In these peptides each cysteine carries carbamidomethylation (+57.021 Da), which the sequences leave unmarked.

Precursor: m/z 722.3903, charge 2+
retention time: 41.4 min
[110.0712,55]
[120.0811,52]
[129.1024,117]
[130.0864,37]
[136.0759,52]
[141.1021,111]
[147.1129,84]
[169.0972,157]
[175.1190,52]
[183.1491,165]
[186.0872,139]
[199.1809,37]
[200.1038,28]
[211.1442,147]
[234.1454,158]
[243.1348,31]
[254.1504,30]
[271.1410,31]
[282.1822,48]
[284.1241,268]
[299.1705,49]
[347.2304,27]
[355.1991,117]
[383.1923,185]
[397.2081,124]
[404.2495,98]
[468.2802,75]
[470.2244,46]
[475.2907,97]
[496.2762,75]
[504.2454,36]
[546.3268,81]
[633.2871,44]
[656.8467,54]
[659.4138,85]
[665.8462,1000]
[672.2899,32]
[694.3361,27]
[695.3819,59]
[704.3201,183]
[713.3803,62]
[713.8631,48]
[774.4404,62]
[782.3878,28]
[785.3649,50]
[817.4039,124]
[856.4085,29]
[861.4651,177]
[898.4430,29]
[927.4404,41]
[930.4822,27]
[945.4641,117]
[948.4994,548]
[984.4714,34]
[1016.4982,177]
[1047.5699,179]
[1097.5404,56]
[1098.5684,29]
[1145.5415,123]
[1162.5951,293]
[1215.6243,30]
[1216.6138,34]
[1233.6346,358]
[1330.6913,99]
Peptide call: IPADVSSDLAAGLSK
Match confidence: very high
Alternatives: none
Calculated monoisotopic mass: 1442.7617 Da | Share of listed intensity explained: 75% | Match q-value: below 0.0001
Peak assignments:
147.1129 → y1+
234.1454 → y2+
347.2304 → y3+
404.2495 → y4+
475.2907 → y5+
546.3268 → y6+
659.4138 → y7+
774.4404 → y8+
861.4651 → y9+
948.4994 → y10+
1047.5699 → y11+
1162.5951 → y12+
1233.6346 → y13+
1330.6913 → y14+
665.8462 → y14++
211.1442 → b2+
282.1822 → b3+
397.2081 → b4+
496.2762 → b5+
785.3649 → b8+
898.4430 → b9+
1097.5404 → b12+
129.1024 → y1-H2O+
130.0864 → y1-NH3+
930.4822 → y10-H2O+
1215.6243 → y13-H2O+
1216.6138 → y13-NH3+
656.8467 → y14-H2O++
183.1491 → a2+
468.2802 → a5+
713.3803 → prec-H2O++
713.8631 → prec-NH3++
141.1021 → int(PA-CO)
169.0972 → int(PA)
200.1038 → int(AAG)
284.1241 → int(PAD)
383.1923 → int(PADV)
470.2244 → int(PADVS)
Looks chimeric with: ANLEAQIAEAEER, 2+, precursor 722.35. Ions: y1+ 175.1190, b2+ 186.0872, b3+ 299.1705, y4+ 504.2454, y5+ 633.2871, y6+ 704.3201, y7+ 817.4039, y8+ 945.4641, y9+ 1016.4982, y10+ 1145.5415

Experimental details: Species sampled: Scophthalmus maximus. Recorded for this sample: material: liver lipid droplets; time: 48 hours post-injection; treatment: PBS injection (control). Proteins were subjected to digestion with trypsin. The instrument was Q Exactive HF, and the fragmentation method was HCD.